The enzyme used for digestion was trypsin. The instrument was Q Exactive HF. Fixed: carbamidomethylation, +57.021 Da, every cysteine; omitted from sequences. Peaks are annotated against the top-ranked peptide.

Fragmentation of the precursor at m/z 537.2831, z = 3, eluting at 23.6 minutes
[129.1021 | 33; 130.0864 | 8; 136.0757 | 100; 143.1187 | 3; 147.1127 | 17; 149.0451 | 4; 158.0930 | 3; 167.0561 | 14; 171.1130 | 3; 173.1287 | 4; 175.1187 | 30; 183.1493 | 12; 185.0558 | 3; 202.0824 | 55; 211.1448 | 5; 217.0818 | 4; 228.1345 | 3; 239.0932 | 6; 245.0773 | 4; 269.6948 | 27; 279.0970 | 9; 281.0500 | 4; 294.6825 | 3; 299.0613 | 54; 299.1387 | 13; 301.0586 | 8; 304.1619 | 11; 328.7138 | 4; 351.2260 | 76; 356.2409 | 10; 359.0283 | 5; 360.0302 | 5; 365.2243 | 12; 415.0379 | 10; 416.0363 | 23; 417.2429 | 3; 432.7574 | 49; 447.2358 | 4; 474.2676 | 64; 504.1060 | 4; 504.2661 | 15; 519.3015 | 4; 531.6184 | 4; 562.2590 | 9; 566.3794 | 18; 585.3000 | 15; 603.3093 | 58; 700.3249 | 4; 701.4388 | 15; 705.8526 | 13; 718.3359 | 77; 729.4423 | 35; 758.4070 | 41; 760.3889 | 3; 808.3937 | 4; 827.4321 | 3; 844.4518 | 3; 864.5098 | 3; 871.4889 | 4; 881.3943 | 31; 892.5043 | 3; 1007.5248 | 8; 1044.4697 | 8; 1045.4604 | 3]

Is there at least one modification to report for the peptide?
No, none to report.

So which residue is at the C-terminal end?
Residue: arginine (R).

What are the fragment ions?
| m/z | ion |
|---|---|
| 136.0757 | imm(Y) |
| 718.3359 | y6 |
| 474.2676 | y4 |
| 603.3093 | y5 |
| 729.4423 | b6 |
| 881.3943 | y7 |
| 175.1187 | y1 |
| 566.3794 | b5 |
| 585.3000 | y5-H2O |
| 504.2661 | b8^2 |
| 705.8526 | y11^2 |
| 183.1493 | internal-PI-CO |
| 365.2243 | b6^2 |
| 304.1619 | y2 |
| 356.2409 | b3 |
| 279.0970 | internal-YD |
| 1044.4697 | y8 |
| 1007.5248 | b8 |
| 211.1448 | internal-PI |
| 245.0773 | internal-DE |
| 217.0818 | internal-DE-CO |
| 700.3249 | y6-H2O |
| 417.2429 | y3 |
| 158.0930 | y1-NH3 |
| 171.1130 | internal-GL |
| 143.1187 | internal-GL-CO |
| 864.5098 | a7 |
| 892.5043 | b7 |

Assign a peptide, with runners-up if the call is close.
AKRPIYYDEGLER
ID confidence: confident

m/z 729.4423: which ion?
What appears at m/z 729.4423 is b6, namely the first 6 residues (AKRPIY), charge 1+.

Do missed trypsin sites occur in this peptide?
n = 1; after K2.